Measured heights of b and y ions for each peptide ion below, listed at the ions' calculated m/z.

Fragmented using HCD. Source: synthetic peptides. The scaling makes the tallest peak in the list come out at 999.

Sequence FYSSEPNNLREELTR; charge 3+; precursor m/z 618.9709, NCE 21
311.139 240 b2
398.171 40 b3
614.246 20 b5
621.333 240 y10^2
685.855 40 y11^2
729.371 150 y12^2
772.887 999 y13^2
854.418 70 y14^2

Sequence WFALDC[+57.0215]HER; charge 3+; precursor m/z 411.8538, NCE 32
175.119 340 y1
221.114 130 y3^2
301.129 410 y4^2
304.162 340 y2
334.155 30 b2
358.643 330 y5^2
405.192 30 b3
415.185 430 y6^2
441.220 340 y3
450.703 260 y7^2
524.237 80 y8^2
601.251 649 y4
716.278 999 y5
829.362 470 y6
900.399 190 y7

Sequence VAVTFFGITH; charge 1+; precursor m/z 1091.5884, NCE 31
156.077 649 y1
171.113 140 b2
257.124 999 y2
270.181 140 b3
370.208 220 y3
371.229 220 b4
427.230 769 y4
518.297 200 b5
574.298 569 y5
665.366 170 b6
721.367 260 y6
722.387 230 b7
822.414 170 y7
835.471 100 b8

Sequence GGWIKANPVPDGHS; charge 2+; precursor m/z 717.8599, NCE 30
243.109 130 y2
300.130 150 y3
301.130 569 b3
414.214 130 b4
415.157 50 y4
511.257 70 y10^2
512.210 999 y5
542.309 30 b5
567.799 40 y11^2
568.298 60 b11^2
611.278 40 y6
613.346 190 b6
660.838 40 y12^2
665.339 70 b13^2
708.331 290 y7
727.389 210 b7
822.374 120 y8
824.441 30 b8
893.411 170 y9
923.510 220 b9
1020.562 20 b10
1021.506 160 y10
1135.589 40 b11
1192.611 50 b12

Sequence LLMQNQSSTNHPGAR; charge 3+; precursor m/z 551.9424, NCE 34
175.119 160 y1
227.175 410 b2
303.178 50 y3
400.230 999 y4
463.726 50 y9^2
527.755 40 y10^2
537.289 180 y5
584.776 220 y11^2
648.806 140 y12^2
651.332 150 y6
714.326 300 y13^2
752.380 70 y7
839.412 200 y8
926.444 320 y9
1054.502 60 y10
1168.545 170 y11